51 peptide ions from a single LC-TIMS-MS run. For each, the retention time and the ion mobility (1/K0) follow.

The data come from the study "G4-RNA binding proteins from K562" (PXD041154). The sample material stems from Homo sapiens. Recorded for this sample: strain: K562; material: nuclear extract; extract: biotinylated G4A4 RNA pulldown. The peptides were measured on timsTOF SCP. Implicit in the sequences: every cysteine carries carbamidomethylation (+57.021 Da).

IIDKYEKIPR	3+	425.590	14.1	0.773
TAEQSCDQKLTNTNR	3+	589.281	9.0	0.822
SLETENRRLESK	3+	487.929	9.9	0.746
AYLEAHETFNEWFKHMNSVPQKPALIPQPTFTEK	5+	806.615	33.7	1.026
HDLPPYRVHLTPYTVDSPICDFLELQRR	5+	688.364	35.6	0.995
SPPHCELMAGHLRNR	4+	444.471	13.0	0.730
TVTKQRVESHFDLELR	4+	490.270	18.8	0.829
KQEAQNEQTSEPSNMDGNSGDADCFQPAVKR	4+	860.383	15.9	0.998
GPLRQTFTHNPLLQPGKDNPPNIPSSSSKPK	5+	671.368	20.2	0.963
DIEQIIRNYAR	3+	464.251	34.6	0.754
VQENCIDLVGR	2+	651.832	21.2	0.924
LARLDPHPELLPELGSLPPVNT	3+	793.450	35.9	0.920
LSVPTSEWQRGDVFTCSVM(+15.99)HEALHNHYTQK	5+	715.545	26.1	0.932
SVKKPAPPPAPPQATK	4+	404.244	9.4	0.775
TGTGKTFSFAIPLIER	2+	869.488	34.6	1.106
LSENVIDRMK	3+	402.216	18.0	0.704
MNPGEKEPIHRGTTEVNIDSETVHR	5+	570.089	14.3	0.844
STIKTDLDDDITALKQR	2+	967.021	26.0	1.151
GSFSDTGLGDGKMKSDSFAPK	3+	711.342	19.9	0.973
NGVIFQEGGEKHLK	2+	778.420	14.8	1.046
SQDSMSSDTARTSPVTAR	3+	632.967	12.5	0.852
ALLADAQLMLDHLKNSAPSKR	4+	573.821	33.9	0.837
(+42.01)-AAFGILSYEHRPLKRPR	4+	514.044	24.3	0.764
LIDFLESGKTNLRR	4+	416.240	24.2	0.756
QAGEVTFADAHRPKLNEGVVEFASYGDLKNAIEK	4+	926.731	29.6	1.104
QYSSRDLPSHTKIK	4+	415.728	11.4	0.753
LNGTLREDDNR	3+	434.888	9.8	0.733
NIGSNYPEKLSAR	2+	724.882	16.2	1.009
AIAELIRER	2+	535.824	19.3	0.881
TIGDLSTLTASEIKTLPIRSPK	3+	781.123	32.1	1.052
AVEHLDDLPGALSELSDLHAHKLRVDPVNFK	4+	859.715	32.6	1.054
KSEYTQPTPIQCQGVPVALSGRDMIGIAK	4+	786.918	28.0	1.024
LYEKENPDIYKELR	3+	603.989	19.3	0.879
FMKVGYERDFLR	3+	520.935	23.2	0.812
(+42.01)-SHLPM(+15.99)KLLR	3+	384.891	18.3	0.739
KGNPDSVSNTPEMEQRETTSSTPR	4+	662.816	12.8	0.908
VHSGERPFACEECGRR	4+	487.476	9.7	0.791
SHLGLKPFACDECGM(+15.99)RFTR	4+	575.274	18.8	0.885
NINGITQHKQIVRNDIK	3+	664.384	13.3	0.926
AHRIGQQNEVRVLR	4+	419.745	11.1	0.757
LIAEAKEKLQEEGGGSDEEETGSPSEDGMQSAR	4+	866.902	18.8	1.018
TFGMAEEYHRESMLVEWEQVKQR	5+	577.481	28.4	0.877
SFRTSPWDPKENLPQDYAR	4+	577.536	23.5	0.864
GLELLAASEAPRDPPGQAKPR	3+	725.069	21.3	0.985
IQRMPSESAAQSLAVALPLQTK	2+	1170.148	30.1	1.257
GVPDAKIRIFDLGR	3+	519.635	26.9	0.772
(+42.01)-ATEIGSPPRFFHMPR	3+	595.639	29.9	0.865
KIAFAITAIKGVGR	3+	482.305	24.4	0.819
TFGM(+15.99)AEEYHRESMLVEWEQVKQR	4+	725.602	26.1	0.941
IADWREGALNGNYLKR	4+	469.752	23.3	0.775
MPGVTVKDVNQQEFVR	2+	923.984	22.6	1.139